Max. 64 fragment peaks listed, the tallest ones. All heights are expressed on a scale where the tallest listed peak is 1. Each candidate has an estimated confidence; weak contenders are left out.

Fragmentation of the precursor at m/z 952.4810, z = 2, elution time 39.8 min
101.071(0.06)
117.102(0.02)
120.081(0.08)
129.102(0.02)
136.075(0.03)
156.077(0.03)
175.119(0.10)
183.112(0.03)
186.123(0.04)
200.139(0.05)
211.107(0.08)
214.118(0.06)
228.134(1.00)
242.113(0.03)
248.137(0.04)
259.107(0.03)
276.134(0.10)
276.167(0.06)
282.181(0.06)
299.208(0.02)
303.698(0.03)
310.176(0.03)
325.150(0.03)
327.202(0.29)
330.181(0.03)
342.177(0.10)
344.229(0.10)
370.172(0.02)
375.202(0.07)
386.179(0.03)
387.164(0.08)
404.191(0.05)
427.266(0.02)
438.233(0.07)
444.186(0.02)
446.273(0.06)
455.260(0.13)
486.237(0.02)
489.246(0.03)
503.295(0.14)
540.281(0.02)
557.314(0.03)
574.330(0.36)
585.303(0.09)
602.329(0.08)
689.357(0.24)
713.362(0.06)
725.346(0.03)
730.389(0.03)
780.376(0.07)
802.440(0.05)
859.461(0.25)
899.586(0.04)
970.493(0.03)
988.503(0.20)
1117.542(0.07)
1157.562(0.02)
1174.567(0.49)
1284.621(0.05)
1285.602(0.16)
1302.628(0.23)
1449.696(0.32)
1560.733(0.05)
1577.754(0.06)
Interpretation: LNVQFQGEEGIDAGGLTR - 0.99
Modifications: none
Molecular formula: C81H130N24O29
Monoisotopic mass: 1902.9436 Da
Intensity explained: 88%
Bonds covered: 15 of 17
Fragment assignments:
175.119 → y1
276.167 → y2
446.273 → y4
503.295 → y5
574.330 → y6
689.357 → y7
802.440 → y8
859.461 → y9
988.503 → y10
1117.542 → y11
1174.567 → y12
1302.628 → y13
1449.696 → y14
725.346 → y14^2+
1577.754 → y15
228.134 → b2
327.202 → b3
455.260 → b4
602.329 → b5
730.389 → b6
970.493 → y10-H2O
1284.621 → y13-H2O
1285.602 → y13-NH3
1560.733 → y15-NH3
780.376 → y15-H2O^2+
211.107 → b2-NH3
310.176 → b3-NH3
438.233 → b4-NH3
585.303 → b5-NH3
713.362 → b6-NH3
200.139 → a2
299.208 → a3
427.266 → a4
186.123 → int. NV-CO
214.118 → int. NV
248.137 → int. QF-CO
276.134 → int. QF
342.177 → int. NVQ
375.202 → int. VQF
404.191 → int. QFQ
489.246 → int. NVQF
101.071 → immonium Q
120.081 → immonium F

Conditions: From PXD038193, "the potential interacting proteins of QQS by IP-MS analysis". Material from Arabidopsis thaliana was analysed. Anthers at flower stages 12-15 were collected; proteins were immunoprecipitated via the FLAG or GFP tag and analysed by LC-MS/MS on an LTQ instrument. Experimental condition: material: anthers; time: flower stage 12-15; genotype: QQS overexpression (35S:QQS-Flag); extract: anti-FLAG immunoprecipitation. For digestion, trypsin was used. Instrument used: LTQ. Fragmentation used: HCD.